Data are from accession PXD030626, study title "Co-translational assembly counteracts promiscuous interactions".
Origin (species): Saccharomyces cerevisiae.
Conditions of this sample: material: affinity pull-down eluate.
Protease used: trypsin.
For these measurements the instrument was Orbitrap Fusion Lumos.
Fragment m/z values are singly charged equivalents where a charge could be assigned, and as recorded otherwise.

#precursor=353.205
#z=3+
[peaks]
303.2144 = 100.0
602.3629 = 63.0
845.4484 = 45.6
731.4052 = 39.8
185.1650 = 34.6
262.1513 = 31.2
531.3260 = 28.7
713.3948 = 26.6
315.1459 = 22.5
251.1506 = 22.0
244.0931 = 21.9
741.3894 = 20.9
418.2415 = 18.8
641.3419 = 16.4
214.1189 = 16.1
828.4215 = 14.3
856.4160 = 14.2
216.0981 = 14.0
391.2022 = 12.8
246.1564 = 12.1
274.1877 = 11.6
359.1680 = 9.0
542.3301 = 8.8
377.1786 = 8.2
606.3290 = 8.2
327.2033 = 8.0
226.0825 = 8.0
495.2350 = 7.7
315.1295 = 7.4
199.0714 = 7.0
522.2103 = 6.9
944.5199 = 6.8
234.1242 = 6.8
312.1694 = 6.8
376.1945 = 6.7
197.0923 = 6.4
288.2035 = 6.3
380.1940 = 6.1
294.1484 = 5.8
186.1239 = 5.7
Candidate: IVNEALDKR
Probability: 0.99
Mods: none; Matched intensity: 63%; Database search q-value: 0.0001; Protein match: Valine--tRNA ligase, mitochondrial (VAS1, P07806); Position in protein: 838-846; Taxon: Saccharomyces cerevisiae; Observed mass: 1056.593 Da; Residues whose order the peaks leave open: K8-R9
Interpreted peaks: 185.1650 (a2), 186.1239 (internal VN-28), 214.1189 (internal VN), 216.0981 (internal NE-28), 226.0825 (internal NE-18), 244.0931 (internal NE), 303.2144 (y2), 315.1295 (internal NEA), 327.2033 (b3), 418.2415 (y3), 531.3260 (y4), 602.3629 (y5), 713.3948 (y6-18), 731.4052 (y6), 828.4215 (y7-17), 845.4484 (y7), 944.5199 (y8)